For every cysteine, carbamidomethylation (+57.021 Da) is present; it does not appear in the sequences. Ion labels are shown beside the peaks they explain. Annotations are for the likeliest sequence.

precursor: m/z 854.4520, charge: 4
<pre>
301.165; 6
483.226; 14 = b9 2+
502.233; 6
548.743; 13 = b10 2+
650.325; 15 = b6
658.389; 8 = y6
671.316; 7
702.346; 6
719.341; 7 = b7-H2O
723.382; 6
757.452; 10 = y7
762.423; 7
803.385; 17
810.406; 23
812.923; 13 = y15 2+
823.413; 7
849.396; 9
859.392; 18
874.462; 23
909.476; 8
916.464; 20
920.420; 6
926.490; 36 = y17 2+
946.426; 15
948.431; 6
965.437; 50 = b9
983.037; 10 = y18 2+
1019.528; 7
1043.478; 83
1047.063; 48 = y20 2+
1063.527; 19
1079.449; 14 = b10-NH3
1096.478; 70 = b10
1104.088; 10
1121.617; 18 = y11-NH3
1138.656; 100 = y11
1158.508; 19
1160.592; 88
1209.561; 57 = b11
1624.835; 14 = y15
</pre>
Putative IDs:
1. GHLDNISNNMLIGAINIDNEKPNAVVNLLNGK: 90%
PTMs: none | Elemental formula: C146H244N44O48S | Bonds covered: 11 of 31 | Measured neutral mass: 3413.779 Da | Residues the ladder does not order: G1-I6, S7-N9, G13-A14, N16-I17, D18-K21, P22-V25, N27-K32

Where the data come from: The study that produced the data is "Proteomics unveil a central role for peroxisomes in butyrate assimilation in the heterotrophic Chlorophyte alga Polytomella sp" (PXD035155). The biological material was derived from Polytomella sp. SAG 198.80. Sample details: strain: SAG 198.80; material: cells; medium: HBP medium with butyrate (1 gC/L); time: exponential growth phase. Cleavage enzyme: trypsin. Instrument: Q Exactive HF.